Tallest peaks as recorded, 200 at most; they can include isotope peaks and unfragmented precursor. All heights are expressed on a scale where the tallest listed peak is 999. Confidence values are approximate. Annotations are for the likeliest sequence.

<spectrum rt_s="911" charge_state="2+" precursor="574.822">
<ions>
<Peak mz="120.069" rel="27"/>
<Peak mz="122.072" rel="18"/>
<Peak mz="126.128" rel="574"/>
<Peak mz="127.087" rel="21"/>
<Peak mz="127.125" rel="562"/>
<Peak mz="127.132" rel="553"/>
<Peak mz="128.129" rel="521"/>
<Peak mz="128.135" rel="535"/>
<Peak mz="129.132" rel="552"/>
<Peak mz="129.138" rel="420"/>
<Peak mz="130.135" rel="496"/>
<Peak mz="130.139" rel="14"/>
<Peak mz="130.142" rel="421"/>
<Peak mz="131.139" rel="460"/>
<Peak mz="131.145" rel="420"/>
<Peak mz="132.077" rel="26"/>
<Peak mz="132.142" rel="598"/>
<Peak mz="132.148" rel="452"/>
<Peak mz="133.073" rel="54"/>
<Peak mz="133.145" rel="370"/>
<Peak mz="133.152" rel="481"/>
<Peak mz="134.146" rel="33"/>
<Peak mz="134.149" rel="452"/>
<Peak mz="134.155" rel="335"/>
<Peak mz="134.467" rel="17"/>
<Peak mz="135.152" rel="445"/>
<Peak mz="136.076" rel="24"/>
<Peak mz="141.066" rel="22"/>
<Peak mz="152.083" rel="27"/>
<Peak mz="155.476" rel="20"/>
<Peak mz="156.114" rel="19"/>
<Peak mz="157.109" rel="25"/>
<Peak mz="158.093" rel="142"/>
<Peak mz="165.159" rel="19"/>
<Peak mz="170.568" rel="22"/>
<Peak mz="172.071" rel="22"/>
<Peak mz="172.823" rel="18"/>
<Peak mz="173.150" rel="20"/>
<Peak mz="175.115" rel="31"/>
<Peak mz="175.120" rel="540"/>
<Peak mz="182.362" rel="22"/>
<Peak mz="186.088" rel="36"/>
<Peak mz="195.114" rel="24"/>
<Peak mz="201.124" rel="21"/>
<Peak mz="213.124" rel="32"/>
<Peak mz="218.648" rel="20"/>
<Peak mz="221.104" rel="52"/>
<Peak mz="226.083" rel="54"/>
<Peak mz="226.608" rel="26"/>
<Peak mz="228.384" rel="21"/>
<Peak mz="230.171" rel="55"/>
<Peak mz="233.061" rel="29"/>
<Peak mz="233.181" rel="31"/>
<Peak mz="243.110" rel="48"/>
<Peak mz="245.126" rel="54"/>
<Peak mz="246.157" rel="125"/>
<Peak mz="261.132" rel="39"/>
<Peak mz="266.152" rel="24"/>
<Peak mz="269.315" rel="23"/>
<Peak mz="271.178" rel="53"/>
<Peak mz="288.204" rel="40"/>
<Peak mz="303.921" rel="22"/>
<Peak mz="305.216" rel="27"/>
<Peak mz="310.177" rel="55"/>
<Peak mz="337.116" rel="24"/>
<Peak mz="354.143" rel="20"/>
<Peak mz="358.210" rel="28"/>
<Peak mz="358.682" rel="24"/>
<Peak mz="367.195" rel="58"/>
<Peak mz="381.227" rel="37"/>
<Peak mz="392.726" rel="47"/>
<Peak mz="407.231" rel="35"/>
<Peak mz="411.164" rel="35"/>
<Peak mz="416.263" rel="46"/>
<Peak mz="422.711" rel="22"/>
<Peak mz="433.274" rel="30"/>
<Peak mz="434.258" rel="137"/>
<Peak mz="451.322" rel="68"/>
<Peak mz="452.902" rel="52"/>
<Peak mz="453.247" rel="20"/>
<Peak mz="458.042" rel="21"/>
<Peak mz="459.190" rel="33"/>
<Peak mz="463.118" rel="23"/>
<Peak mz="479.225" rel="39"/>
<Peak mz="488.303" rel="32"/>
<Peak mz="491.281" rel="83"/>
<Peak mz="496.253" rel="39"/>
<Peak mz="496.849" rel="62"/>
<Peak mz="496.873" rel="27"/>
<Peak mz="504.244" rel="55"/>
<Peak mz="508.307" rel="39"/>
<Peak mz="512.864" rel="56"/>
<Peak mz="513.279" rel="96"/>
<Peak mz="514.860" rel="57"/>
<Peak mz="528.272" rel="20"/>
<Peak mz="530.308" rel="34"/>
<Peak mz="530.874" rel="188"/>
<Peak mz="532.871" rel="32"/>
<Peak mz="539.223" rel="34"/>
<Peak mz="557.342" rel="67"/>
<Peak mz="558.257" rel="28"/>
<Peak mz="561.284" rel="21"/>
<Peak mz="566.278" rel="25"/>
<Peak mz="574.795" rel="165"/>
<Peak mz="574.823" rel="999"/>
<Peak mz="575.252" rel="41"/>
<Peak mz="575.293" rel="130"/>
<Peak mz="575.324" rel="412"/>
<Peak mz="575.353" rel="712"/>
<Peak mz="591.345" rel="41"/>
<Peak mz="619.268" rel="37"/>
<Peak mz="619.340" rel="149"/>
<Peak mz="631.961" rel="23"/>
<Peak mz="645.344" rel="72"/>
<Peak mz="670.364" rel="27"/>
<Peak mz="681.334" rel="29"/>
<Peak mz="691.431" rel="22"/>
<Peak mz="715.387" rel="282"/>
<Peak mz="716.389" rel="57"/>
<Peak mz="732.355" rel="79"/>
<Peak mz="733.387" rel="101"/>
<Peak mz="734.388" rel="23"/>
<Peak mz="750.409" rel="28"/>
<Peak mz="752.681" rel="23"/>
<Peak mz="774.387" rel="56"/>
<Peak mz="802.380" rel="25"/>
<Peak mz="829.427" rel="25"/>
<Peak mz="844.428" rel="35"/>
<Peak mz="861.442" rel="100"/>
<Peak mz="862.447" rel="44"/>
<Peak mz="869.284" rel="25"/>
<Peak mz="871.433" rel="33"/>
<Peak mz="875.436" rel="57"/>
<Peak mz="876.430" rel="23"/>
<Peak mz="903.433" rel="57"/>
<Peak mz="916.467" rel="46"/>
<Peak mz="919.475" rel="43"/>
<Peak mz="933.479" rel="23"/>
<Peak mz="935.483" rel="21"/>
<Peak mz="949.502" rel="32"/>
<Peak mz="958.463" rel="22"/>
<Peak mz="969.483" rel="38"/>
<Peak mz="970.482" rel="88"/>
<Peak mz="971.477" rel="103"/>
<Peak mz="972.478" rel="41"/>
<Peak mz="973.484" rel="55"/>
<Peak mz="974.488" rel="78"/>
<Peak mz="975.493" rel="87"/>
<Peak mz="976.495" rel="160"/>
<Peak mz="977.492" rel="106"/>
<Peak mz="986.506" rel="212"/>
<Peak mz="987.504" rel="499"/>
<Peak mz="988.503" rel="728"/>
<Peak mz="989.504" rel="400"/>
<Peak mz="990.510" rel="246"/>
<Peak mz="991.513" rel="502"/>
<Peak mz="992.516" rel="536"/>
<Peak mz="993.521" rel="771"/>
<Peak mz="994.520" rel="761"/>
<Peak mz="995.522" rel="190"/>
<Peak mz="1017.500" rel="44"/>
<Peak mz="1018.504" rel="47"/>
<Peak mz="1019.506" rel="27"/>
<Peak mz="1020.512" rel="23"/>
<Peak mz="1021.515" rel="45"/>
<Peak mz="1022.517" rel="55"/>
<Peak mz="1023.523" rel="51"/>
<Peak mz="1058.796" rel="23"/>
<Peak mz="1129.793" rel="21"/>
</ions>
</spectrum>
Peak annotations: 175.12 y1 +R | 288.20 y2 +L | 416.26 y3 +Q | 530.31 y4 +N | 715.39 y6 +GQ | 434.26 b1 +[TMTpro]-E | 491.28 b2 +G | 619.34 b3 +Q | 733.39 b4 +N | 861.44 b5 +Q | 157.11 y1-18 | 158.09 y1-17 | 271.18 y2-17 | 513.28 y4-17 | 591.35 a3 | 574.82 precursor^2+ | 305.22 tag ion | 126.13 tag reporter | 127.13 tag reporter | 127.13 tag reporter | 128.13 tag reporter | 128.14 tag reporter | 129.13 tag reporter | 129.14 tag reporter | 130.14 tag reporter | 130.14 tag reporter | 130.14 tag reporter | 131.14 tag reporter | 131.15 tag reporter | 132.14 tag reporter | 132.15 tag reporter | 133.15 tag reporter | 133.15 tag reporter | 134.15 tag reporter | 134.15 tag reporter | 134.16 tag reporter | 135.15 tag reporter | 575.32 precursor^2+ iso1 | 716.39 y6 iso1 | 734.39 b4 iso1 | 862.45 b5 iso1
Likeliest peptide: [TMTpro]-EGQNQLR (confidence 99%)
Cleavages seen: 6 of 6
Stretches of unproven order: none

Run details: Species: Mus musculus. Proteins were cut into peptides with trypsin. The measurements used Orbitrap Exploris 480 as the mass spectrometer and HCD for fragmentation.